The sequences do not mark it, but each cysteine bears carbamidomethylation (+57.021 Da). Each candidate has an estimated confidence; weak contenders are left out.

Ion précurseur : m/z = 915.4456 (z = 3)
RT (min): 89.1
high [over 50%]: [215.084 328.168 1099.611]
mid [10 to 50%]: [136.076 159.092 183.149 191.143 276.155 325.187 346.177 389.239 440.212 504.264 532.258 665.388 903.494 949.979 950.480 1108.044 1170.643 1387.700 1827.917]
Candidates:
1. MTLWWEAPLNDGCAPVTHYIIEK (prob. 0.90)
Chemical formula: C126H186N30O35S2; Monoisotopic mass: 2743.3138 Da; Mass error: +0.4 ppm; Matched intensity: 80%; Cleavages seen: 9 of 22; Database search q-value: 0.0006; Source protein: Titin (Ttn, A2ASS6); Measured neutral mass: 2743.315 Da
Assignments: 276.155 [y2], 389.239 [y3], 665.388 [y5], 903.494 [y7], 1099.611 [y9], 1170.643 [y10], 1387.700 [y12], 346.177 [b3], 532.258 [b4], 215.084 [b2-H2O], 328.168 [b3-H2O], 504.264 [a4], 325.187 [int(PLN)], 440.212 [int(PLND)], 136.076 [imm Y], 159.092 [imm W]

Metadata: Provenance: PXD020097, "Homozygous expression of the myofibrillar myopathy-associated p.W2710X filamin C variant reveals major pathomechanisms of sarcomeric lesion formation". Derived from Mus musculus. Laser microdissection of type I and II soleus fiber sarcoplasm; formic acid lysis, reduction/alkylation, tryptic digestion; ~200 ng peptides on UltiMate 3000 nano LC coupled to Q Exactive, label-free DDA; Mascot search, spectral counting. Sample conditions: material: soleus muscle fiber sarcoplasm, laser-microdissected; extract: tryptic digest. Cleavage enzyme: trypsin. The mass spectrometer was Q Exactive.